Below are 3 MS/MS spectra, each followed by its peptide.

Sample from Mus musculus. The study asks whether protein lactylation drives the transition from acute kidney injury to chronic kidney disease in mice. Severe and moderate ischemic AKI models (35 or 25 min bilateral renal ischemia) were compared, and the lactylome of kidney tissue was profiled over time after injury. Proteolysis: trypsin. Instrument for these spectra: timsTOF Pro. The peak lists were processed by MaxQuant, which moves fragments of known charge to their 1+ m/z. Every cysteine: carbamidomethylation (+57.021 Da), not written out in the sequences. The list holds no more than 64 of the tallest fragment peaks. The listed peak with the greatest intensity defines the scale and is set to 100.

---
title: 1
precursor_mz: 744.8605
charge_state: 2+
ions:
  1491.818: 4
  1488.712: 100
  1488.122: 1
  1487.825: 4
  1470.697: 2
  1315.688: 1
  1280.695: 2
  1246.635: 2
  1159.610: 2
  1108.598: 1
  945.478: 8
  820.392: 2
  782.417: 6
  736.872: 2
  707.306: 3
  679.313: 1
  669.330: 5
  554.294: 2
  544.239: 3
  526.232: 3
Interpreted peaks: 669.330 y5, 782.417 y6, 707.306 b6, 820.392 b7, 544.239 b5-CH4SO, 679.313 a6, 1488.712 precursor
Assignment: YM[+15.9949]APEVLDEHIR
Conf.: 90%
Not ruled out: -
PTMs: oxidation on M2
Species: Mus musculus

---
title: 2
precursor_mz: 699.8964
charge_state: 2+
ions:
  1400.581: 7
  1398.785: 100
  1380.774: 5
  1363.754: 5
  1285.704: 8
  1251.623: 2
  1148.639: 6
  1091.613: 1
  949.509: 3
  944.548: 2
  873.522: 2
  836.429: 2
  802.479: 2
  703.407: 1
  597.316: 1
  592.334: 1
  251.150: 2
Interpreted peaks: 703.407 y7, 802.479 y8, 873.522 y9, 944.548 y10, 1091.613 y11, 1148.639 y12, 1285.704 y13, 251.150 b2, 597.316 b6, 1398.785 precursor
Assignment: LHGFAAVLAIGSSR
Conf.: 99%
Not ruled out: -
PTMs: none
Species: Mus musculus

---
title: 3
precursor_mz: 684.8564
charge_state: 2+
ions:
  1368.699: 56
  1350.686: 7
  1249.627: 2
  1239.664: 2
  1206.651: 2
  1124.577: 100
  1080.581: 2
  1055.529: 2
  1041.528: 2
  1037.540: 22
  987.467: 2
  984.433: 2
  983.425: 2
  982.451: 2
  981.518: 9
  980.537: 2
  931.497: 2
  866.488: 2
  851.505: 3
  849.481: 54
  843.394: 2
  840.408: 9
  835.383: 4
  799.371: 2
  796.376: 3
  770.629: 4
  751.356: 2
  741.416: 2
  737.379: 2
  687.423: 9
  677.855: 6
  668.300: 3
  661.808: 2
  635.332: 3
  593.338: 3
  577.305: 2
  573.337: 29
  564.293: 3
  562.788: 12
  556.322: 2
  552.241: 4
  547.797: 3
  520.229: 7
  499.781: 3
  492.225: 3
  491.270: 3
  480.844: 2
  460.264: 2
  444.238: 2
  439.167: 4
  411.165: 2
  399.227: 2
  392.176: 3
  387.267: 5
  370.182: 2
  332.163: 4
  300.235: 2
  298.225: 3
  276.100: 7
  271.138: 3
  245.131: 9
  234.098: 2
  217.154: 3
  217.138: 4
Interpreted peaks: 387.267 y3, 573.337 y5, 849.481 y7, 980.537 y8, 1037.540 y9, 1124.577 y10, 562.788 y10^2, 245.131 b2, 332.163 b3, 520.229 b5, 796.376 b7, 982.451 b9, 835.383 b8-H2O, 217.138 a2, 1368.699 precursor, 276.100 int SGM, 439.167 int SGMY
Assignment: MISGMYLGEIVR
Conf.: 85%
Not ruled out: anything else 15%
PTMs: none